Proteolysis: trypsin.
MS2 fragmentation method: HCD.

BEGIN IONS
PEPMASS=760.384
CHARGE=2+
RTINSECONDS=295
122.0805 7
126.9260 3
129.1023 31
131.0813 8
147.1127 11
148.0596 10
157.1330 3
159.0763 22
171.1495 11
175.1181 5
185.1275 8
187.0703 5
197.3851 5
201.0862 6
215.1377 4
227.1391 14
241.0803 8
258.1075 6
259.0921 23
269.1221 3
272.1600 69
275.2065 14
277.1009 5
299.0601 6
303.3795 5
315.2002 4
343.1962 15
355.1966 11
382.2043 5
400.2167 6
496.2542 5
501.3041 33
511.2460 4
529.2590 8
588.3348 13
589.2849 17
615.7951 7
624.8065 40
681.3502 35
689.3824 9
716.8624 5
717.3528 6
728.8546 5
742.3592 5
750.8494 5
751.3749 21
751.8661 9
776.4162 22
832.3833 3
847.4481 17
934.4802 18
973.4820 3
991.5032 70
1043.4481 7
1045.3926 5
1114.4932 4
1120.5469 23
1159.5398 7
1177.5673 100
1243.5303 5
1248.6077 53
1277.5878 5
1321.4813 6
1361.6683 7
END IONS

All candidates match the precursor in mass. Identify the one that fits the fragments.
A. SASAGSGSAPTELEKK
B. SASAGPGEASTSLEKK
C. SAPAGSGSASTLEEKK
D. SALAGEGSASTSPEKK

Choice D, SALAGEGSASTSPEKK.

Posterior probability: 99%
Labelled peaks: 129.1023: y(1)-H2O, 131.0813: a(2), 147.1127: y(1), 157.1330: AL-CO internal, 159.0763: b(2), 185.1275: AL internal, 187.0703: GE internal, 258.1075: AGE internal, 272.1600: b(3), 275.2065: y(2), 315.2002: a(4), 343.1962: b(4), 355.1966: PEK internal, 382.2043: b(5)-H2O, 400.2167: b(5), 496.2542: y(10)++, 501.3041: y(4), 511.2460: b(6)-H2O, 529.2590: b(6), 588.3348: y(5), 589.2849: y(12)++, 615.7951: y(13)-H2O++, 624.8065: y(13)++, 681.3502: y(14)++, 689.3824: y(6), 716.8624: y(15)++, 751.3749: precursor-H2O++, 751.8661: precursor-NH3++, 776.4162: y(7), 847.4481: y(8), 934.4802: y(9), 973.4820: y(10)-H2O, 991.5032: y(10), 1120.5469: y(11), 1159.5398: y(12)-H2O, 1177.5673: y(12), 1248.6077: y(13), 1361.6683: y(14)